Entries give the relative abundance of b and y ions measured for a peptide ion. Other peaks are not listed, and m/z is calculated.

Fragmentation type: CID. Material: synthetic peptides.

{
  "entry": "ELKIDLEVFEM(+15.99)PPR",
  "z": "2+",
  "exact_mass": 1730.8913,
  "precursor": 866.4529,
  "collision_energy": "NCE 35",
  "ions": {"243.134": [1, "b2"], "272.172": [1, "y2"], "369.224": [60, "y3"], "371.229": [8, "b3"], "421.237": [1, "b7(2+)"], "446.223": [1, "y7(2+)"], "484.313": [24, "b4"], "516.260": [43, "y4"], "544.305": [1, "b9(2+)"], "567.287": [2, "y9(2+)"], "599.340": [27, "b5"], "624.800": [1, "y10(2+)"], "645.302": [39, "y5"], "681.342": [3, "y11(2+)"], "682.344": [2, "b11(2+)"], "712.424": [19, "b6"], "745.390": [76, "y12(2+)"], "779.397": [4, "b13(2+)"], "792.371": [96, "y6"], "801.932": [55, "y13(2+)"], "841.467": [19, "b7"], "891.439": [71, "y7"], "940.535": [26, "b8"], "1020.482": [71, "y8"], "1087.603": [16, "b9"], "1133.566": [51, "y9"], "1216.646": [22, "b10"], "1248.593": [100, "y10"], "1361.677": [53, "y11"], "1363.681": [50, "b11"], "1460.734": [2, "b12"], "1489.772": [3, "y12"], "1557.787": [1, "b13"]}
}

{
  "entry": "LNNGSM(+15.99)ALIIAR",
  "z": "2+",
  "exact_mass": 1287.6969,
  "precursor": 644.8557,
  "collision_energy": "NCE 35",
  "ions": {"228.134": [16, "b2"], "246.156": [32, "y2"], "342.177": [9, "b3"], "359.240": [100, "y3"], "399.199": [4, "b4"], "402.244": [1, "y7(2+)"], "445.760": [3, "y8(2+)"], "472.324": [83, "y4"], "474.271": [2, "y9(2+)"], "486.231": [3, "b5"], "531.292": [54, "y10(2+)"], "585.408": [36, "y5"], "588.314": [19, "y11(2+)"], "633.266": [8, "b6"], "656.445": [46, "y6"], "704.303": [5, "b7"], "803.481": [32, "y7"], "817.387": [14, "b8"], "890.513": [28, "y8"], "930.471": [28, "b9"], "947.534": [48, "y9"], "1043.555": [17, "b10"], "1061.577": [53, "y10"], "1114.593": [7, "b11"], "1175.620": [1, "y11"]}
}

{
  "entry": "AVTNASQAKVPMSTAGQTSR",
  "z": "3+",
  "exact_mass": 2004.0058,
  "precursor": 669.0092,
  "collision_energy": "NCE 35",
  "ions": {"246.132": [1, "y4(2+)"], "262.151": [3, "y2"], "272.160": [2, "b3"], "310.162": [1, "y6(2+)"], "360.685": [1, "y7(2+)"], "363.199": [6, "y3"], "386.203": [4, "b4"], "404.201": [3, "y8(2+)"], "436.235": [7, "b9(2+)"], "457.241": [11, "b5"], "485.769": [18, "b10(2+)"], "491.257": [8, "y4"], "518.248": [100, "y10(2+)"], "534.296": [10, "b11(2+)"], "544.273": [4, "b6"], "548.279": [69, "y5"], "567.782": [12, "y11(2+)"], "599.816": [25, "b12(2+)"], "619.316": [36, "y6"], "631.830": [17, "y12(2+)"], "643.332": [11, "b13(2+)"], "693.856": [21, "b14(2+)"], "720.363": [40, "y7"], "729.375": [30, "b15(2+)"], "731.378": [13, "y14(2+)"], "743.368": [7, "b8"], "757.885": [6, "b16(2+)"], "774.894": [39, "y15(2+)"], "807.396": [21, "y8"], "810.412": [10, "y16(2+)"], "821.914": [8, "b17(2+)"], "867.434": [15, "y17(2+)"], "871.463": [14, "b9"], "872.438": [14, "b18(2+)"], "915.954": [3, "b19(2+)"], "917.957": [37, "y18(2+)"], "938.436": [7, "y9"], "967.492": [1, "y19(2+)"], "970.532": [72, "b10"], "1035.489": [34, "y10"], "1134.557": [2, "y11"], "1198.625": [3, "b12"], "1285.657": [1, "b13"], "1386.705": [1, "b14"], "1514.763": [1, "b16"]}
}

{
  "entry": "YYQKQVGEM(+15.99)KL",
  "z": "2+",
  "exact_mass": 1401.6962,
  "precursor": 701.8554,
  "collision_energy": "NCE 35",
  "ions": {"260.197": [14, "y2"], "297.152": [1, "y5(2+)"], "327.134": [26, "b2"], "346.686": [1, "y6(2+)"], "356.177": [2, "b5(2+)"], "407.232": [38, "y3"], "434.222": [1, "b7(2+)"], "455.193": [30, "b3"], "474.763": [2, "y8(2+)"], "498.743": [20, "b8(2+)"], "536.275": [6, "y4"], "538.792": [30, "y9(2+)"], "572.261": [3, "b9(2+)"], "583.287": [14, "b4"], "593.296": [95, "y5"], "620.324": [38, "y10(2+)"], "636.308": [33, "b10(2+)"], "692.365": [53, "y6"], "711.346": [27, "b5"], "810.414": [100, "b6"], "820.423": [34, "y7"], "867.436": [17, "b7"], "948.518": [63, "y8"], "996.479": [49, "b8"], "1076.577": [23, "y9"], "1143.514": [27, "b9"], "1239.640": [1, "y10"], "1271.609": [1, "b10"]}
}

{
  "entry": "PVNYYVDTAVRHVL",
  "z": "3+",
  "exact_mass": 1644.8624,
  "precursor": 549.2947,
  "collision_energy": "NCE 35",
  "ions": {"197.128": [4, "b2"], "231.170": [2, "y2"], "311.171": [4, "b3"], "312.203": [1, "y5(2+)"], "347.722": [1, "y6(2+)"], "368.229": [2, "y3"], "398.245": [12, "y7(2+)"], "455.759": [3, "y8(2+)"], "474.235": [4, "b4"], "524.330": [5, "y4"], "586.825": [7, "y10(2+)"], "623.399": [7, "y5"], "637.298": [4, "b5"], "639.828": [6, "b11(2+)"], "668.356": [7, "y11(2+)"], "694.436": [11, "y6"], "708.357": [19, "b12(2+)"], "725.378": [100, "y12(2+)"], "736.366": [2, "b6"], "757.891": [4, "b13(2+)"], "774.912": [18, "y13(2+)"], "795.484": [4, "y7"], "851.393": [6, "b7"], "910.510": [5, "y8"], "952.441": [1, "b8"], "1009.579": [2, "y9"], "1023.478": [1, "b9"], "1122.547": [1, "b10"], "1172.642": [1, "y10"], "1278.648": [1, "b11"], "1335.706": [1, "y11"], "1415.707": [1, "b12"]}
}

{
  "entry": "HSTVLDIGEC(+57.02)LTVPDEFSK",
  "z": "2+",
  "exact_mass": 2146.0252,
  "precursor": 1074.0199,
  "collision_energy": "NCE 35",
  "ions": {"326.146": [1, "b3"], "381.213": [4, "y3"], "425.214": [2, "b4"], "510.256": [11, "y4"], "518.271": [1, "y9(2+)"], "538.298": [4, "b5"], "598.287": [7, "y10(2+)"], "613.298": [1, "b11(2+)"], "625.283": [2, "y5"], "653.325": [14, "b6"], "663.822": [1, "b12(2+)"], "713.356": [1, "b13(2+)"], "722.336": [100, "y6"], "747.861": [1, "y13(2+)"], "766.409": [11, "b7"], "805.374": [2, "y14(2+)"], "819.396": [1, "b15(2+)"], "821.404": [14, "y7"], "823.431": [7, "b8"], "861.916": [1, "y15(2+)"], "911.451": [1, "y16(2+)"], "922.452": [12, "y8"], "952.473": [7, "b9"], "957.451": [1, "b17(2+)"], "1000.967": [2, "b18(2+)"], "1005.490": [1, "y18(2+)"], "1035.536": [5, "y9"], "1112.504": [3, "b10"], "1195.566": [8, "y10"], "1225.588": [10, "b11"], "1324.609": [3, "y11"], "1326.636": [10, "b12"], "1381.630": [27, "y12"], "1425.704": [58, "b13"], "1494.714": [19, "y13"], "1522.757": [1, "b14"], "1609.741": [8, "y14"], "1637.784": [4, "b15"], "1722.825": [4, "y15"], "1766.827": [2, "b16"], "1821.894": [1, "y16"], "1913.895": [1, "b17"], "1922.942": [3, "y17"]}
}

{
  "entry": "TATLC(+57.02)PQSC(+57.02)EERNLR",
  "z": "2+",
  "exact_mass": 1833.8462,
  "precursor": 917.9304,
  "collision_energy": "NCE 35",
  "ions": {"274.140": [14, "b3"], "288.203": [5, "y2"], "387.224": [12, "b4"], "402.246": [60, "y3"], "488.735": [1, "y7(2+)"], "532.251": [5, "y8(2+)"], "547.254": [8, "b5"], "558.347": [73, "y4"], "596.280": [3, "y9(2+)"], "644.307": [3, "b6"], "644.807": [100, "y10(2+)"], "687.390": [90, "y5"], "717.311": [4, "b12(2+)"], "724.822": [50, "y11(2+)"], "772.366": [13, "b7"], "774.333": [12, "b13(2+)"], "781.364": [47, "y12(2+)"], "816.432": [11, "y6"], "830.875": [8, "b14(2+)"], "831.888": [50, "y13(2+)"], "859.398": [6, "b8"], "867.406": [24, "y14(2+)"], "976.463": [11, "y7"], "1019.428": [1, "b9"], "1063.495": [19, "y8"], "1148.471": [9, "b10"], "1191.553": [1, "y9"], "1277.514": [19, "b11"], "1288.606": [37, "y10"], "1433.615": [37, "b12"], "1448.637": [8, "y11"], "1547.658": [21, "b13"], "1561.721": [2, "y12"], "1660.742": [66, "b14"], "1662.769": [4, "y13"]}
}

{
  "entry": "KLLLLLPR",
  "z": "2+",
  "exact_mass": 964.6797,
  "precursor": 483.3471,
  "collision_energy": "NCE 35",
  "ions": {"175.119": [2, "y1"], "242.186": [9, "b2"], "249.674": [1, "y4(2+)"], "272.172": [11, "y2"], "306.216": [1, "y5(2+)"], "347.765": [1, "b6(2+)"], "355.270": [11, "b3"], "362.758": [1, "y6(2+)"], "385.256": [29, "y3"], "396.291": [1, "b7(2+)"], "419.300": [1, "y7(2+)"], "468.354": [19, "b4"], "498.340": [48, "y4"], "581.438": [17, "b5"], "611.424": [51, "y5"], "694.523": [9, "b6"], "724.508": [100, "y6"], "791.575": [1, "b7"], "837.592": [71, "y7"]}
}